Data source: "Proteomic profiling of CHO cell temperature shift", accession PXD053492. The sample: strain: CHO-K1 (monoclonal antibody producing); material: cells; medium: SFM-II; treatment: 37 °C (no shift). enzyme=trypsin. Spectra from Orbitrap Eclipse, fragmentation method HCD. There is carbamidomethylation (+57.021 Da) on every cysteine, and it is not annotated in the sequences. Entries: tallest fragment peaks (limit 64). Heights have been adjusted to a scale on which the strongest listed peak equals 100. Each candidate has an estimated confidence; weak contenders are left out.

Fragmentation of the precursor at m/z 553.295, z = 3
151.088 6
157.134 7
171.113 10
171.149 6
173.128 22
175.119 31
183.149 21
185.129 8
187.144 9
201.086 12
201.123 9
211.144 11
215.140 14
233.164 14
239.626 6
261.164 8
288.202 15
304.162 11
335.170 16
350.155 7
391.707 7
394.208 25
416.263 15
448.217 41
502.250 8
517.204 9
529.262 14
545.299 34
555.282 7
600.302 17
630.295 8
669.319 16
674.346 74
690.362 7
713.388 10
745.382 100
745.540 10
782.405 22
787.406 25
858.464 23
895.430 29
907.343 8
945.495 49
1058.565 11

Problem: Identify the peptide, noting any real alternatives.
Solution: LTAENALSLAEEQIR
Confidence: almost certain, 99%

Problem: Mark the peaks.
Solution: y1 = 175.119 | y2 = 288.202 | y3 = 416.263 | y4 = 545.299 | y5 = 674.346 | y6 = 745.382 | y7 = 858.464 | y8 = 945.495 | y9 = 1058.565 | b2 = 215.140 | b5 = 529.262 | b6 = 600.302 | b7 = 713.388 | b8-H2O = 782.405 | a2 = 187.144 | internal AL-CO = 157.134 | internal LS-CO = 173.128 | internal AL = 185.129 | internal AE = 201.086 | internal LS = 201.123